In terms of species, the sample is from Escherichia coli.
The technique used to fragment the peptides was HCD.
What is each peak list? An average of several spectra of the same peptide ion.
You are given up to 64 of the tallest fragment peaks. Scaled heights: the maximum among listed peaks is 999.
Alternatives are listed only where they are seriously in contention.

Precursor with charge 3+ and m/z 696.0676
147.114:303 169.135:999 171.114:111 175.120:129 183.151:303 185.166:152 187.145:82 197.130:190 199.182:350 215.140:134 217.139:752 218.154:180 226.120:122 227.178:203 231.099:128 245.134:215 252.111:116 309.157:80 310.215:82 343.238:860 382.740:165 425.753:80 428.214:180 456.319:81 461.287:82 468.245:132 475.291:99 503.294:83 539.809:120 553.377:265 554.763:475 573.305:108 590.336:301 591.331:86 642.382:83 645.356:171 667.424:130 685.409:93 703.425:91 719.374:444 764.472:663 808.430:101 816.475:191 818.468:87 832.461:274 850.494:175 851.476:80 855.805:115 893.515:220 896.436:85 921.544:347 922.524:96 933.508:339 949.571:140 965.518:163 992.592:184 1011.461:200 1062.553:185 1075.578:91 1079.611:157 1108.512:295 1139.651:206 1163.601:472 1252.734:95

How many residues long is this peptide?
Number of residues: 18.

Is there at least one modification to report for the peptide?
Negative.

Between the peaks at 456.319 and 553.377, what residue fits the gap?
Peak-to-peak difference 97.058; matches proline (P), residue mass 97.053.

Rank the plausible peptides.
LMPLHNKLFVEPNPIPVK [confident, 99%]

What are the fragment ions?
y(1) 147.114
y(3) 343.238
y(4) 456.319
y(5) 553.377
y(6) 667.424
y(7) 764.472
y(7) 2+ 382.740
y(8) 893.515
y(9) 992.592
y(10) 1139.651
y(11) 1252.734
y(14) 2+ 816.475
y(16) 2+ 921.544
b(2) 245.134
a(2) 217.139
int PNP 309.157
int IPV 310.215
int NKLF 503.294
int PLHNKL 703.425

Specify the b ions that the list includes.
b2.

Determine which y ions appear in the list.
y1, y3, y4, y5, y6, y7, y8, y9, y10, y11, y14 and y16.

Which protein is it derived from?
4-hydroxy-tetrahydrodipicolinate synthase (dapA, P0A6L2), residues 236 to 253.

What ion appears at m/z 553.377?
For m/z 553.377, the assignment is y(5): the last 5 residues (PIPVK), charge 1+.